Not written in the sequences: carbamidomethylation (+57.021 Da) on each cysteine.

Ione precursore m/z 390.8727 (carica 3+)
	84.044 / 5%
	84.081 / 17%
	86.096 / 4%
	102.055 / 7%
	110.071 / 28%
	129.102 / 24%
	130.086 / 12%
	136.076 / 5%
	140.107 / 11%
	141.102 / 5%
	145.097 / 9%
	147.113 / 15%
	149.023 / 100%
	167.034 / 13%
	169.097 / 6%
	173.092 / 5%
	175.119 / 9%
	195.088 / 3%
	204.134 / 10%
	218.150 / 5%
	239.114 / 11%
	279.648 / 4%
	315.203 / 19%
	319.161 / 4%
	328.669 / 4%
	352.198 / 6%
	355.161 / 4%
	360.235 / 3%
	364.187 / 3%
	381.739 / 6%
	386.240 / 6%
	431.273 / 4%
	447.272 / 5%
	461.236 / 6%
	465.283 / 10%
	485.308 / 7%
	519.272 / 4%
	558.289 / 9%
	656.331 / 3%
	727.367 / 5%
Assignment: TATAVAHCK[+56.0262]R (0.75)
Measured neutral mass: 1169.596 Da
Peak identities: 175.12 y(1), 519.27 y(3), 656.33 y(4), 328.67 y(4)^2+, 727.37 y(5), 364.19 y(5)^2+, 173.09 b(2), 145.10 a(2), 110.07 imm(H)

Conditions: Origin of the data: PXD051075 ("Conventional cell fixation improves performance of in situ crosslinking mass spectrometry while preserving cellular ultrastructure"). Species listed for the study: Escherichia coli and Homo sapiens. Conditions of this sample: strain: A549; material: cells; treatment: 4% formaldehyde fixation; dose: 1 mM labeling reagent; time: 30 min labeling; medium: Ham's F-12K with 10% FBS. The enzyme used for digestion was trypsin. The instrument was Orbitrap Eclipse, and the fragmentation method was HCD.